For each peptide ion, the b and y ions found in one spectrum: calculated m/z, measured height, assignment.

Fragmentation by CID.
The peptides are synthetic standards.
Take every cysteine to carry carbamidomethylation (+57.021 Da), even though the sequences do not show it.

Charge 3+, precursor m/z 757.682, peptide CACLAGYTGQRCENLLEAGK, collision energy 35
232.075 4 b2
259.153 1 y5++
275.171 2 y3
392.106 17 b3
404.214 1 y4
437.237 1 y8++
505.190 7 b4
517.253 2 y9++
517.298 2 y5
576.227 11 b5
595.303 3 y10++
619.774 1 b11++
630.382 2 y6
633.248 2 b6
659.333 1 y11++
687.843 9 y12++
738.367 13 y13++
744.425 3 y7
796.312 3 b7
821.332 5 b14++
848.410 100 y15++
873.468 1 y8
877.874 3 b15++
883.928 99 y16++
897.359 1 b8
934.416 1 b16++
940.470 54 y17++
954.381 1 b9
998.937 1 b17++
1020.485 91 y18++
1033.498 1 y9
1056.004 7 y19++
1062.967 1 b19++
1082.439 1 b10
1189.599 1 y10
1238.541 1 b11
1317.658 1 y11
1374.679 1 y12
1475.727 1 y13
1527.614 1 b13
1638.790 1 y14
1641.657 1 b14

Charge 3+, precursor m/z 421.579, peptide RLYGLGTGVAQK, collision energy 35
138.089 1 y2++
147.113 1 y1
217.132 1 b3++
223.142 1 y4++
245.642 1 b4++
251.653 1 y5++
270.192 1 b2
275.171 1 y2
302.177 1 y6++
302.184 1 b5++
330.687 2 y7++
330.695 2 b6++
346.208 2 y3
381.219 2 b7++
409.730 17 b8++
415.740 100 y9++
433.256 1 b3
445.277 1 y4
459.264 1 b9++
490.277 5 b4
494.782 1 b10++
497.272 1 y10++
502.298 2 y5
558.812 3 b11++
603.346 5 y6
603.361 5 b5
660.367 1 y7
660.383 1 b6
761.430 1 b7
773.452 1 y8
818.452 1 b8
830.473 1 y9
917.520 1 b9
988.557 1 b10

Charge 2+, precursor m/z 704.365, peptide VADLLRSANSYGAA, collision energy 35
218.114 2 y3
286.140 2 b3
378.224 1 b7++
381.177 7 y4
399.224 2 b4
468.209 8 y5
470.764 1 b9++
505.257 2 y10++
512.308 4 b5
514.280 2 b10++
582.252 16 y6
595.812 7 b11++
619.312 2 y12++
624.323 23 b12++
653.289 3 y7
659.841 100 b13++
668.409 18 b6
740.321 7 y8
755.441 3 b7
826.478 19 b8
896.422 10 y9
940.521 20 b9
1009.506 6 y10
1027.553 17 b10
1122.590 1 y11
1190.616 20 b11
1237.617 1 y12
1247.638 4 b12
1308.654 1 y13
1318.675 1 b13

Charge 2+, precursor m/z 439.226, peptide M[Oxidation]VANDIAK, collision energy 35
147.113 6 y1
218.150 7 y2
247.111 21 b2
280.656 1 y5++
316.174 2 y6++
318.148 10 b3
331.234 7 y3
432.191 2 b4
446.261 3 y4
547.218 6 b5
560.304 17 y5
631.341 100 y6
660.302 3 b6
730.409 11 y7
731.339 11 b7

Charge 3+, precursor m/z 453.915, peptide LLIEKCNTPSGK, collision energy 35
147.113 1 y1
194.613 1 y4++
204.134 1 y2
227.175 21 b2
245.137 1 y5++
291.166 1 y3
299.202 1 b5++
302.158 1 y6++
340.259 2 b3
382.174 1 y7++
388.219 5 y4
436.239 4 b7++
446.221 2 y8++
469.302 1 b4
486.763 4 b8++
489.267 1 y5
510.743 15 y9++
535.289 1 b9++
567.285 100 y10++
603.310 1 y6
607.316 1 b11++
623.827 13 y11++
757.428 1 b6
763.340 1 y7
871.471 1 b7

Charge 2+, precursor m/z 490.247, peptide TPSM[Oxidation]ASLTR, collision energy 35
175.119 3 y1
199.108 14 b2
274.164 1 y5++
276.167 7 y2
286.140 3 b3
347.681 2 y6++
389.251 8 y3
391.197 28 y7++
433.175 8 b4
439.724 100 y8++
476.283 29 y4
504.212 3 b5
547.320 49 y5
591.244 1 b6
694.355 13 y6
704.328 1 b7
781.387 39 y7
805.376 1 b8
878.440 2 y8

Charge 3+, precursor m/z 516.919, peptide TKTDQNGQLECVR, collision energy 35
166.102 1 b3++
175.119 7 y1
217.613 3 y3++
230.150 16 b2
274.187 8 y2
282.134 7 y4++
287.645 1 b5++
331.198 2 b3
338.676 30 y5++
344.667 5 b6++
373.177 9 b7++
402.705 10 y6++
431.216 7 y7++
434.218 49 y3
437.207 45 b8++
446.225 6 b4
488.237 17 y8++
493.749 39 b9++
552.267 4 y9++
558.270 18 b10++
563.261 100 y4
574.283 9 b5
638.285 4 b11++
660.304 24 y11++
676.345 84 y5
687.820 4 b12++
688.326 12 b6
724.352 2 y12++
745.348 7 b7
804.403 5 y6
861.425 2 y7
873.406 18 b8
975.468 1 y8
986.490 4 b9
1103.526 1 y9
1115.533 1 b10
1218.553 1 y10

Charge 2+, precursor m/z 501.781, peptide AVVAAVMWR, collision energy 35
171.113 24 b2
175.119 25 y1
270.181 29 b3
296.157 2 y4++
331.676 1 y5++
341.218 32 b4
361.198 53 y2
367.194 4 y6++
412.255 67 b5
416.729 75 y7++
466.263 15 y8++
492.239 100 y3
511.324 28 b6
591.307 71 y4
642.364 41 b7
662.344 63 y5
733.381 63 y6
828.444 13 b8
832.450 58 y7

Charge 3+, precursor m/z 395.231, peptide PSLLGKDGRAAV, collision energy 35
118.086 2 y1
185.092 9 b2
189.123 4 y2
237.145 1 y5++
260.160 3 y3
294.659 4 y6++
298.176 8 b3
298.692 5 b6++
356.205 22 b7++
358.706 6 y7++
387.217 23 y8++
411.260 5 b4
416.262 1 y4
443.759 27 y9++
462.767 2 b9++
468.282 3 b5
473.283 15 y5
498.285 4 b10++
500.301 60 y10++
533.804 14 b11++
543.817 100 y11++
588.310 32 y6
596.377 4 b6
711.404 3 b7
716.405 1 y7
773.426 3 y8
886.510 1 y9

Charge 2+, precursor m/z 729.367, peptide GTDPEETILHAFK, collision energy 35
274.103 1 b3
294.181 3 y2
365.218 5 y3
371.156 1 b4
415.250 1 y7++
479.771 1 y8++
500.199 2 b5
502.277 11 y4
544.293 1 y9++
547.262 1 b10++
592.819 100 y10++
615.361 11 y5
629.241 5 b6
650.333 25 y11++
656.314 4 b12++
700.856 7 y12++
829.493 11 y7
843.373 4 b8
956.457 4 b9
958.536 10 y8
1087.578 3 y9
1093.516 6 b10
1164.553 5 b11
1184.631 10 y10
1299.658 2 y11
1311.622 5 b12

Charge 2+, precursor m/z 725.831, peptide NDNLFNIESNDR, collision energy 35
230.077 8 b2
290.146 4 y2
344.120 15 b3
367.177 1 y6++
404.189 8 y3
457.204 34 b4
491.221 59 y4
554.275 1 y9++
604.273 26 b5
611.297 11 y10++
620.263 89 y5
668.810 7 y11++
718.315 7 b6
733.348 29 y6
831.400 30 b7
847.390 86 y7
960.442 15 b8
994.459 100 y8
1047.474 3 b9
1107.543 21 y9
1161.517 4 b10
1221.586 10 y10
1276.544 5 b11

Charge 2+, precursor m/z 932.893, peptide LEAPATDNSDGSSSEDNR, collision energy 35
289.162 3 y2
314.171 1 b3
404.189 2 y3
411.224 1 b4
482.261 2 b5
483.692 1 y9++
527.208 1 y10++
533.231 2 y4
583.309 2 b6
584.229 1 y11++
620.263 5 y5
641.743 1 y12++
692.266 1 y13++
698.336 3 b7
707.295 8 y6
727.785 1 y14++
776.311 100 y15++
794.328 5 y7
811.830 76 y16++
812.378 76 b8
851.349 16 y8
876.351 1 y17++
899.411 2 b9
966.376 7 y9
1014.437 7 b10
1053.408 7 y10
1071.459 1 b11
1158.491 3 b12
1167.451 12 y11
1245.523 2 b13
1282.478 8 y12
1332.555 1 b14
1383.526 11 y13
1454.563 2 y14
1461.598 2 b15
1551.615 8 y15
1576.625 4 b16
1622.652 2 y16
1690.667 1 b17